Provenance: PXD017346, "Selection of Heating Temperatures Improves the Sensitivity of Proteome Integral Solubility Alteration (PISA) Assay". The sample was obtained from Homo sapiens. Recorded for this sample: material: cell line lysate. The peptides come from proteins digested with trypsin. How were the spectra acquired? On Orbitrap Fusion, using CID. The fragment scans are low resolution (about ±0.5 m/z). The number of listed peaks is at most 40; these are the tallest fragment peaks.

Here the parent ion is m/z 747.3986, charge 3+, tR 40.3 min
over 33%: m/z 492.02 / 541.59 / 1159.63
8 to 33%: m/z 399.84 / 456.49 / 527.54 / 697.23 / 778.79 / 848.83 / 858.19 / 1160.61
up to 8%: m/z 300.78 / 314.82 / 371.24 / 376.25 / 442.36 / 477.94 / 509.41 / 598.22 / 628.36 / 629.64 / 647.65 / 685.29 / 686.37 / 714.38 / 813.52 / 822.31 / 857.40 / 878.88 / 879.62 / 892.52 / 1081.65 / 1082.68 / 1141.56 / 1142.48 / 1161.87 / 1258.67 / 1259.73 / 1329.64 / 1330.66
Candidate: (+229.16)-GFGHIGIAVPDVYSAC(+47.98)K(+229.16)
Match confidence: probable, 90%
Modifications: a TMT 6/10/11-plex tag on the N-terminus, trioxidation on C16 and a TMT 6/10/11-plex tag on K17 | Mass error: +1.2 ppm | From protein: Lactoylglutathione lyase (GLO1, Q04760) | Location: 124-140 | Precursor neutral mass: 2239.174 Da | Order not fixed by the main ion series: G1-H4, I5-G6, P10-D11
Peak labels: b4^2+ 314.82, y1 376.25, b6^2+ 399.84, b7^2+ 456.49, b8^2+ 492.02, y2-H2O 509.41, y2 527.54, b9^2+ 541.59, b4 628.36, b11^2+ 647.65, y4 685.29, y4 isotope 686.37, b12^2+ 697.23, b13^2+ 778.79, b14^2+ 822.31, b15^2+ 857.40, b9 1081.65, b9 isotope 1082.68, y8-H2O 1141.56, y8-H2O isotope 1142.48, y8 1159.63, y8 isotope 1160.61, y9 1258.67, y9 isotope 1259.73, y10 1329.64, y10 isotope 1330.66